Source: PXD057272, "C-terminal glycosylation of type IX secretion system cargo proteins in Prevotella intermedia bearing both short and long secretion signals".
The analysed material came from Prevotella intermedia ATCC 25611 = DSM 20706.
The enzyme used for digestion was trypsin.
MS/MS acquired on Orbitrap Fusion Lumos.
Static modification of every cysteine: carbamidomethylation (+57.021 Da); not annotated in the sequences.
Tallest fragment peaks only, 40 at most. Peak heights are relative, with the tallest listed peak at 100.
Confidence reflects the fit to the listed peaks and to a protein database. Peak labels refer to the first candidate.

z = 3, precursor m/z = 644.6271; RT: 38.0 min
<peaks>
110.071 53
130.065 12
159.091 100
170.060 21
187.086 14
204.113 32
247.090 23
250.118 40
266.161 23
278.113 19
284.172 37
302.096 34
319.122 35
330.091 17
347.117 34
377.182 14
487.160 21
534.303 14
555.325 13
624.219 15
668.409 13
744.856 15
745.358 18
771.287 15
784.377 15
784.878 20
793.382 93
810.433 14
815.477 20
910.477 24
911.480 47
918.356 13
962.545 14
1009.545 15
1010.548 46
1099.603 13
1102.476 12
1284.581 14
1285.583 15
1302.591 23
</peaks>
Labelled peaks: immonium H = 110.071, immonium W = 159.091, y(2)-H2O = 266.161, y(2) = 284.172, a(2) = 319.122, b(2) = 347.117, internal-PGCGD = 487.160, y(5) = 555.325, internal-PGCGDH = 624.219, y(6) = 668.409, y(13) 2+ = 744.856, y(13) 2+ M+1 = 745.358, y(14)-H2O 2+ = 784.377, y(14)-H2O 2+ M+1 = 784.878, y(14) 2+ = 793.382, y(7) = 815.477, y(8) = 962.545, y(9) = 1099.603
Peptide call: WCPGCGDHFFLASLHK (confident, 99%)
PTMs: only the fixed ones; Chemical formula: C88H122N24O22S2; Monoisotopic mass: 1930.8607 Da; Precursor mass error: -0.6 ppm; Share of listed intensity explained: 54%; Bond coverage: 8 of 15